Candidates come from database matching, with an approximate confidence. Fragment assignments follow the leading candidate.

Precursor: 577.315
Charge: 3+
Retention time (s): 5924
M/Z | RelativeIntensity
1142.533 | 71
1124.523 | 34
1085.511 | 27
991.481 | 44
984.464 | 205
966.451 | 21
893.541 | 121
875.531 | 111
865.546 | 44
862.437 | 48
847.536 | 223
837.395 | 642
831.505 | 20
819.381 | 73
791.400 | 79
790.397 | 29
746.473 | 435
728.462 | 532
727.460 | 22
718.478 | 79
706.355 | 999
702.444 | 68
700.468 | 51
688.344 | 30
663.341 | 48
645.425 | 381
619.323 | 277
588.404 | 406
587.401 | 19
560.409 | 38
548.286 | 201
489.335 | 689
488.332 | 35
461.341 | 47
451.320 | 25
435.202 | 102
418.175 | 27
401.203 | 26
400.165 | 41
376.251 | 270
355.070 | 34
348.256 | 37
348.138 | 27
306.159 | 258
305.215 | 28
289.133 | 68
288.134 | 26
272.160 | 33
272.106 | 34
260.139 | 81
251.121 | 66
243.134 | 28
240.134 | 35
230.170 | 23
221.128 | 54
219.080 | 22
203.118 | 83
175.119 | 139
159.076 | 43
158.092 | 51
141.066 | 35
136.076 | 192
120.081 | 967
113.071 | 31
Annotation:
| m/z | ion |
|---|---|
| 120.081 | immonium F |
| 141.066 | int. GT-H2O |
| 158.092 | y1-NH3 |
| 159.076 | int. GT |
| 175.119 | y1 |
| 219.080 | int. MS |
| 243.134 | int. LE |
| 272.160 | int. SAL |
| 289.133 | y2-NH3 |
| 305.215 | cleaved tag |
| 306.159 | y2 |
| 348.256 | a1 |
| 376.251 | b1 |
| 401.203 | int. SALE |
| 418.175 | y3-NH3 |
| 435.202 | y3 |
| 461.341 | a2 |
| 489.335 | b2 |
| 548.286 | y4 |
| 560.409 | a3 |
| 588.404 | b3 |
| 619.323 | y5 |
| 645.425 | b4 |
| 688.344 | y6-H2O |
| 706.355 | y6 |
| 718.478 | a5 |
| 728.462 | b5-H2O |
| 746.473 | b5 |
| 819.381 | y7-H2O |
| 837.395 | y7 |
| 865.546 | a6 |
| 875.531 | b6-H2O |
| 893.541 | b6 |
| 966.451 | y8-H2O |
| 984.464 | y8 |
| 1085.511 | y9 |
| 1124.523 | y10-H2O |
| 1142.533 | y10 |
Hits:
#1 (+304.21)-ALVGTFMSALEMR	0.99
Calculated monoisotopic mass: 1728.9227 Da
Intensity explained: 84%
Cleavages seen: 12 of 12
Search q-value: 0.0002
Protein: Triokinase/FMN cyclase (Tkfc, Q4KLZ6)

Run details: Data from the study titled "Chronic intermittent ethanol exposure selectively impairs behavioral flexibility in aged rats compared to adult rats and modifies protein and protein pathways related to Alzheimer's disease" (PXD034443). Derived from Rattus norvegicus. Sample details: material: hippocampus; time: young adult (8 weeks old at start); tmt mix: ethanol gavage and water gavage rats; fraction: 24. Enzymatic digestion was performed using trypsin. The spectra were recorded on Q Exactive HF.